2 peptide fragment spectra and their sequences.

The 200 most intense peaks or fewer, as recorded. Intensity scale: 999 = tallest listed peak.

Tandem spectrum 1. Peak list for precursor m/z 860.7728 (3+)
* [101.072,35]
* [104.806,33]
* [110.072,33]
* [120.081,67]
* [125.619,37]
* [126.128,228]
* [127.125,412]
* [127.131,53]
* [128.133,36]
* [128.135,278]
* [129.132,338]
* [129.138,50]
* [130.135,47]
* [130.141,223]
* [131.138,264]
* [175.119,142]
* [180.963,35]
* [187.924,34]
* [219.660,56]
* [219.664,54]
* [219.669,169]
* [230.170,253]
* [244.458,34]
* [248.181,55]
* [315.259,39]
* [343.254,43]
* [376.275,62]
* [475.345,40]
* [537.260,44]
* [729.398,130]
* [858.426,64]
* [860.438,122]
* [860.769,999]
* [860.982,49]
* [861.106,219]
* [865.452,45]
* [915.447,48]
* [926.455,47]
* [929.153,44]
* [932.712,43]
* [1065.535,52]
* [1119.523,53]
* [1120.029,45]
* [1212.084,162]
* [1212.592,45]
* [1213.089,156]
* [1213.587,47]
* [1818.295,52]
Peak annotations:
101.072	imm(Q)
120.081	imm(F)
126.128	reporter ion
127.125	reporter ion
127.131	reporter ion
128.133	reporter ion
128.135	reporter ion
129.132	reporter ion
129.138	reporter ion
130.135	reporter ion
130.141	reporter ion
131.138	reporter ion
175.119	y_1
230.170	tag ion
315.259	a_1
343.254	b_1
729.398	b_4
858.426	b_12++
860.769	parent+++
861.106	parent+++ 13C
865.452	y_7
915.447	b_13++
926.455	y_15++
1065.535	y_9
1119.523	y_18++
1120.029	y_18++ 13C
Top candidate: (tmt)-LQEEMLQREEAENTLQSFR - 0.90
Calculated monoisotopic mass: 2579.2853 Da | Precursor error: +4.4 ppm | Protein: Vimentin (VIM, P08670) | Position in protein: 189-207 | Order not shown by the fragments: Q2-E4, M5-E10, A11-E12, T14-F18

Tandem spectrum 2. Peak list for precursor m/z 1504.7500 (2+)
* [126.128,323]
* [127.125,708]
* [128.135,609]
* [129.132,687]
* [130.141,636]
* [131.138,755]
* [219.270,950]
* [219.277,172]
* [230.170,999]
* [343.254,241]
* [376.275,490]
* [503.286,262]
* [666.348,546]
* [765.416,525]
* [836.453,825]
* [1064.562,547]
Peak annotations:
126.128	reporter ion
127.125	reporter ion
128.135	reporter ion
129.132	reporter ion
130.141	reporter ion
131.138	reporter ion
230.170	tag ion
343.254	b_1
376.275	y_1
503.286	b_2
666.348	b_3
765.416	b_4
836.453	b_5
1064.562	b_7
Top candidate: (tmt)-LC(cam)YVALDFEQEMATAASSSSLEK(tmt) - 0.90
Calculated monoisotopic mass: 3007.4924 Da | Precursor error: -2.3 ppm | Order not shown by the fragments: L6-D7, F8-E22

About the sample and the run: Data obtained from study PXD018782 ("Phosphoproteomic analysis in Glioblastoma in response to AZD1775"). The biological source of the sample is Homo sapiens. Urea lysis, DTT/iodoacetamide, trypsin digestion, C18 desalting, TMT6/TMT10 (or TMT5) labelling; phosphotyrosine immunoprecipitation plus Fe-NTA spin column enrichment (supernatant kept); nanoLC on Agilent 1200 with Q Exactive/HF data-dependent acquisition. Digestion: trypsin. Fragmented using HCD.